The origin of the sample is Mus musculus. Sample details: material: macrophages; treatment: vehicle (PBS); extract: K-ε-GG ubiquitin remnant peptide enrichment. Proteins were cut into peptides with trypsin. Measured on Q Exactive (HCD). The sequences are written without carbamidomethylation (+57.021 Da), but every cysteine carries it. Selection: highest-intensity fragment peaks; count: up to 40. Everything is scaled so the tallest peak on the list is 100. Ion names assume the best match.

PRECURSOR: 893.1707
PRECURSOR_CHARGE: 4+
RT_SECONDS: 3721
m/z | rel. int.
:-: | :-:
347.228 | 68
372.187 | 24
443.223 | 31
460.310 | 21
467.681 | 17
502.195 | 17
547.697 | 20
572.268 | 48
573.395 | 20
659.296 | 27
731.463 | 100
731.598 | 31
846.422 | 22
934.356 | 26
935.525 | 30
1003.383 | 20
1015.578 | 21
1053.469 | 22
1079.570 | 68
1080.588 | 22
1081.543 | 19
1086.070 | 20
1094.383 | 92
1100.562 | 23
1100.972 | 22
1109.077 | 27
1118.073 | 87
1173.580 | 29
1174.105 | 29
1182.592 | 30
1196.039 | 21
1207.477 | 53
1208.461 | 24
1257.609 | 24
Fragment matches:
mz,ion
731.463,y7+
1094.383,b8+
1118.073,y23++
347.228,y3+
1079.570,y11+
1207.477,b9+
572.268,b4+
443.223,b3+
935.525,y9+
1173.580,y24-NH3++
1109.077,y23-H2O++
659.296,b5+
934.356,b7+
372.187,b2+
1015.578,y11-CH4SO+
460.310,y4+
573.395,y5+
547.697,b8++
1086.070,y23-CH4SO++
467.681,b7++
Candidate: K(+114.04)EAESCDCLQGFQLTHSLGGGTGSGM(+15.99)GTLLISK
Assignment confidence: 0.90
PTMs: a diglycine remnant of ubiquitin on K1 and oxidation on M26
Theoretical neutral mass: 3568.6596 Da
Precursor mass error: -1.7 ppm
Intensity explained: 72%
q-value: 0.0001
Neutral mass: 3568.654 Da